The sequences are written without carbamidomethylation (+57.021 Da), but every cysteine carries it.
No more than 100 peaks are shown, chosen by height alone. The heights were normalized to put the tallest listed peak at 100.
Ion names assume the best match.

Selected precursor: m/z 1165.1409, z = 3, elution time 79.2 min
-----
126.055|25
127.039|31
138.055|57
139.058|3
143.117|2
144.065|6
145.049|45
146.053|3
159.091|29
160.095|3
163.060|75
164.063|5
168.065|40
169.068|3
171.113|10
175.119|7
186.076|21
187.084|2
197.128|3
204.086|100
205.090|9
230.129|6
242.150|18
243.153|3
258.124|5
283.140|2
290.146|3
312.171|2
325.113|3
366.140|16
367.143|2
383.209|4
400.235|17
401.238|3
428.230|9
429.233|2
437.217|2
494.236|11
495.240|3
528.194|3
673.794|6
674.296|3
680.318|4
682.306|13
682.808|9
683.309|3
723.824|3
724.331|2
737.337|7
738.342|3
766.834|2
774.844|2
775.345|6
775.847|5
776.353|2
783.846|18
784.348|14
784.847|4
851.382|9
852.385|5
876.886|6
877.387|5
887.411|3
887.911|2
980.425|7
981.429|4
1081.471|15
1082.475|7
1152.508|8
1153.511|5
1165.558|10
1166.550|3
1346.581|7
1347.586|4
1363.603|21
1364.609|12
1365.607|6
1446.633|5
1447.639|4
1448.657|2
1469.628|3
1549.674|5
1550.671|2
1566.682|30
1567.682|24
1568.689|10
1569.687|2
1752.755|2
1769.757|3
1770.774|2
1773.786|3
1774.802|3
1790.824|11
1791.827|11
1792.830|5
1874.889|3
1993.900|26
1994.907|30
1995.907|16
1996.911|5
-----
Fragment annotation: 138.055 is oxonium HexNAc fragment; 139.058 is oxonium HexNAc fragment 13C; 143.117 is a(2); 144.065 is oxonium HexNAc fragment; 159.091 is immonium W; 160.095 is immonium W 13C; 168.065 is oxonium HexNAc-2H2O; 169.068 is oxonium HexNAc-2H2O 13C; 171.113 is b(2); 175.119 is y(1); 186.076 is oxonium HexNAc-H2O; 204.086 is oxonium HexNAc; 205.090 is oxonium HexNAc 13C; 230.129 is int(AW-CO); 242.150 is b(3); 243.153 is b(3) 13C; 258.124 is int(AW); 283.140 is int(PNA); 290.146 is y(2); 366.140 is oxonium HexHexNAc; 367.143 is oxonium HexHexNAc 13C; 400.235 is a(4); 401.238 is a(4) 13C; 428.230 is b(4); 429.233 is b(4) 13C; 437.217 is y(3); 494.236 is y(4); 495.240 is y(4) 13C; 528.194 is oxonium Hex2HexNAc; 673.794 is y(12)-NH3++; 674.296 is y(12)-NH3++ 13C; 680.318 is y(5); 682.306 is y(12)++; 682.808 is y(12)++ 13C; 683.309 is y(12)++ 13C2; 737.337 is y(6); 738.342 is y(6) 13C; 766.834 is y(13)-NH3++; 775.345 is y(13)++; 775.847 is y(13)++ 13C; 776.353 is y(13)++ 13C2; 851.382 is y(7); 852.385 is y(7) 13C; 980.425 is y(8); 981.429 is y(8) 13C; 1081.471 is y(9); 1082.475 is y(9) 13C; 1152.508 is y(10); 1153.511 is y(10) 13C; 1346.581 is y(12)-NH3; 1347.586 is y(12)-NH3 13C; 1363.603 is y(12); 1364.609 is y(12) 13C; 1365.607 is y(12) 13C2; 1549.674 is y(13); 1550.671 is y(13) 13C; 1790.824 is Y0; 1791.827 is Y0 13C; 1792.830 is Y0 13C2; 1993.900 is Y1; 1994.907 is Y1 13C; 1995.907 is Y1 13C2; 1996.911 is Y1 13C3
Proposed peptide: VAAWPN[Glycan:HexNAc2Hex8]ATENGWGFDR
Estimated confidence: fairly high, 90%
Also possible: n/a
Chemical formula: C145H217N25O74 | Monoisotopic mass: 3492.3986 Da | Bond coverage: 13 of 15 | Precursor neutral mass: 3492.401 Da

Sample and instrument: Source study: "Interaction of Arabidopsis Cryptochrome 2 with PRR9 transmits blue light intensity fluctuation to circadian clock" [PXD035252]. Organism(s): Arabidopsis thaliana. For digestion, trypsin was used. The mass spectrometer used was Orbitrap Fusion Lumos, with HCD as the fragmentation method.